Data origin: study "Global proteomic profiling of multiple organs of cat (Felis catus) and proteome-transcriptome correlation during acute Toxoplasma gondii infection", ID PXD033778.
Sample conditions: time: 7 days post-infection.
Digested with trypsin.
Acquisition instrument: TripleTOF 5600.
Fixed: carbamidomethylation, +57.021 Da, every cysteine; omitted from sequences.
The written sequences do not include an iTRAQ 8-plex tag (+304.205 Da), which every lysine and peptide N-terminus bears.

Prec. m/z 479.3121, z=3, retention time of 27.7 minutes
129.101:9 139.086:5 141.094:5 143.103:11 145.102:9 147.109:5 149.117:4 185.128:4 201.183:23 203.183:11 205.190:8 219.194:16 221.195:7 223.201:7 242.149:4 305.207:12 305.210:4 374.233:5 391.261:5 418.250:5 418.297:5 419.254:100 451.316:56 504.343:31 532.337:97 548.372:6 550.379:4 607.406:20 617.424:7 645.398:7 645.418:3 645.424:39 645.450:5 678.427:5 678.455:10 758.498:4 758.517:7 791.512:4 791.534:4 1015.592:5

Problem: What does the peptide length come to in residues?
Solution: The peptide is 8 residues long.

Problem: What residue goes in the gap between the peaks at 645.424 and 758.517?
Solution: Gap of 113.093 observed, consistent with residue mass 113.084 for leucine or isoleucine (L/I).

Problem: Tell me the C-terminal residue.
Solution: K = lysine.

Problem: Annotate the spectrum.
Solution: [(451.316, "y1 +K"), (550.379, "y2 +V"), (607.406, "y3 +G"), (678.455, "y4 +A"), (791.534, "y5 +L"), (419.254, "b1 +N"), (532.337, "b2 +L"), (645.424, "b3 +I"), (758.517, "b4 +L"), (391.261, "a1"), (504.343, "a2"), (617.424, "a3"), (185.128, "LA internal"), (242.149, "LAG internal"), (305.210, "cleaved tag")]

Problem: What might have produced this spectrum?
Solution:
1) NLILAGVK (good, 90%)

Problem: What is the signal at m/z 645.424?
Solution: The peak at m/z 645.424 is assigned to b3, which represents the first 3 residues (NLI), charge 1+.

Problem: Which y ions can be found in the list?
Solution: y1, y2, y3, y4 and y5.